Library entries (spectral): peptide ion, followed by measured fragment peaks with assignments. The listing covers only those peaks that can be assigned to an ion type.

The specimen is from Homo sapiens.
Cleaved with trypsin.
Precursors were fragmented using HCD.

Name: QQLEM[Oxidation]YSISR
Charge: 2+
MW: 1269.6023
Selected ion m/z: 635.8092
mz;rel_int;Annotation
101.071;0.30;a1
102.056;0.20;imm(E)
136.076;0.33;imm(Y)
158.092;0.10;y1-17
175.119;0.60;y1
239.114;0.32;b2-18
240.098;0.48;b2-17
257.126;0.21;b2
262.152;0.32;y2
352.199;0.10;b3-18
353.182;0.18;b3-17
375.235;0.22;y3
462.268;0.45;y4
482.230;0.09;b4-17
625.331;0.48;y5
626.803;0.97;prec-18(2+)
627.305;1.00;prec-17(2+)
772.371;0.40;y6
837.410;0.36;y7-64
901.412;0.55;y7
1014.492;0.30;y8
ID confidence: 99%